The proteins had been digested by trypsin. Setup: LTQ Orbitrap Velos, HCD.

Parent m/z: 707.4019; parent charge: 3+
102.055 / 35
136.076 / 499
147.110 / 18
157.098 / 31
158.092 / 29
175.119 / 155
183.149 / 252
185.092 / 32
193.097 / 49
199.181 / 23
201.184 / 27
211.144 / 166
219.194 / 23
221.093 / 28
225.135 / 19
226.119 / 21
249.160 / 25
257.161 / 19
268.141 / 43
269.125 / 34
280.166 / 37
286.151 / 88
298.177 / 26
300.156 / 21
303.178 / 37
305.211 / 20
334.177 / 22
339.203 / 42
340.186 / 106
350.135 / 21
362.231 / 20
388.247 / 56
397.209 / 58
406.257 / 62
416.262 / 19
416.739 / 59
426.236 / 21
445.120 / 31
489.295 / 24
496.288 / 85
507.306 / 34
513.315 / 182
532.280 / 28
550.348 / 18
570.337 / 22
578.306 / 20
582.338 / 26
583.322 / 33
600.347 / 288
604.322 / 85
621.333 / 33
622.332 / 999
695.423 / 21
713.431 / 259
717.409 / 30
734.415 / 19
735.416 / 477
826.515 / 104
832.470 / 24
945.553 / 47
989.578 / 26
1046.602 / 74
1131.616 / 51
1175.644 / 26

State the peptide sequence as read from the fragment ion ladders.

The precursor ion (m/z 707.4019, charge 3+) has a neutral mass of 2119.184 Da.

y series, C-terminal residue first, counted from water plus a proton (19.018):
y1 175.119: +156.101 = R
y2 303.178: +128.059 = Q
y3 416.262: +113.084 = L/I
y4 513.315: +97.053 = P
y5 600.347: +87.032 = S
y6 713.431: +113.084 = L/I
y7 826.515: +113.084 = L/I
y8 989.578: +163.063 = Y
y9 1046.602: +57.024 = G
y10 1175.644: +129.042 = E
Gap from the last y ion to MH+: 944.55 = a gap, not read here

b ladder from the N-terminus, baseline proton = 1.007:
b1 406.257: +405.250 = T with the terminal +304.21
b2 507.306: +101.049 = T
b3 622.332: +115.026 = D
b4 735.416: +113.084 = L/I
b5 832.470: +97.054 = P
b6 945.553: +113.083 = L/I
b? 1131.616: +186.063 = a gap consistent with W, or A + D, or E + G

Result: (+304.21)-TTDIPLEGYLLSPIQR, 2119.183 Da (calculated). The ladders do not distinguish L from I.

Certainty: 99%
Fragment annotation: 102.055 imm E | 136.076 imm Y | 157.098 internal SP-CO | 158.092 y1-NH3 | 175.119 y1 | 183.149 internal IP-CO | 185.092 internal SP | 193.097 internal GY-CO | 211.144 internal IP | 221.093 internal GY | 257.161 y4++ | 280.166 internal LSP-H2O | 286.151 y2-NH3 | 298.177 internal LSP | 300.156 internal LEG | 303.178 y2 | 305.211 intact tag | 334.177 internal GYL | 339.203 internal PIQ | 340.186 internal PLE | 350.135 internal EGY | 397.209 internal PLEG | 406.257 b1 | 416.262 y3 | 426.236 internal SPIQ | 489.295 b2-H2O | 496.288 y4-NH3 | 507.306 b2 | 513.315 y4 | 582.338 y5-H2O | 583.322 y5-NH3 | 600.347 y5 | 604.322 b3-H2O | 622.332 b3 | 695.423 y6-H2O | 713.431 y6 | 717.409 b4-H2O | 735.416 b4 | 826.515 y7 | 832.470 b5 | 945.553 b6 | 989.578 y8 | 1046.602 y9 | 1131.616 b8 | 1175.644 y10